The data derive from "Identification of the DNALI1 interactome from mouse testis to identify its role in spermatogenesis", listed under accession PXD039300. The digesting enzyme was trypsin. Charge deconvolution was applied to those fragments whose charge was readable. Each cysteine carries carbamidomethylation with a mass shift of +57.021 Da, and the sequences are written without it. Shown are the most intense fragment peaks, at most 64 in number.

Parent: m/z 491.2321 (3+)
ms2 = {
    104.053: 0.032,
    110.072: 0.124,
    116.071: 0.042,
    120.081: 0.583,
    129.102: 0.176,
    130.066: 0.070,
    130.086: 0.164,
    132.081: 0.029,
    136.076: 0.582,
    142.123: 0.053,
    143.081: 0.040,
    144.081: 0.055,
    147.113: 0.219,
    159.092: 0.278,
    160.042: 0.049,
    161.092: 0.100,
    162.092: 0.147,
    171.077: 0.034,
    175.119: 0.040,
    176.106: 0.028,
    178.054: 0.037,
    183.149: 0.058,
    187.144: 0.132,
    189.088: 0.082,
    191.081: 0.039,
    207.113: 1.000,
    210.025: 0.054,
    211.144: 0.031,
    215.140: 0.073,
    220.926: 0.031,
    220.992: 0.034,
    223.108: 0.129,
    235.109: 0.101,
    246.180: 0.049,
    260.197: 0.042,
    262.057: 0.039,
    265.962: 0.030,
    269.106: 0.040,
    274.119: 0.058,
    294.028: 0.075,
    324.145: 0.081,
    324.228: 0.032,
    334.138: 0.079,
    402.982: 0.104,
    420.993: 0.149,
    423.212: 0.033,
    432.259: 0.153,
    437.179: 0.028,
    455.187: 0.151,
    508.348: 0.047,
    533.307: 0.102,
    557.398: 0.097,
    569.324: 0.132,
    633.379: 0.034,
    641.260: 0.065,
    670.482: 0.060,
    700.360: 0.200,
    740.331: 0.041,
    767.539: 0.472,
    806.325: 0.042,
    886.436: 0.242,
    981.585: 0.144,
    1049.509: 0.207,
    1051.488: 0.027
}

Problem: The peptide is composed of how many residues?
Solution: It has 11 residues.

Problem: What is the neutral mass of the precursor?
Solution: 1470.674 Da, found by subtracting 1.00728 from the m/z and multiplying the difference by 3.

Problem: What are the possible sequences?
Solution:
1) SFTSYWMHWVK: firm, 99%

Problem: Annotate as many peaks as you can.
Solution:
imm. M 104.053
imm. H 110.072
imm. F 120.081
y1-H2O 129.102
y1-NH3 130.086
imm. Y 136.076
y1 147.113
imm. W 159.092
int. TS-CO 161.092
int. TS-H2O 171.077
int. TS 189.088
a2 207.113
b2 235.109
y2 246.180
int. MH 269.106
int. HW 324.145
int. HWV 423.212
y3 432.259
int. SYW 437.179
int. WMH 455.187
y4 569.324
int. WMHW 641.260
y5 700.360
y6 886.436
y7 1049.509

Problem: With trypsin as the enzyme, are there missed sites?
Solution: Zero missed sites.

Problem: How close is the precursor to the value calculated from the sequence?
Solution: From the calculated m/z, 491.2324, an error of -0.7 ppm follows.

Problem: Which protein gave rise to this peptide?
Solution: Anti-porcine VCAM mAb 2A2 heavy chain variable region (Q9Z1C6), residues 28 to 38 (shared; other genes: 4).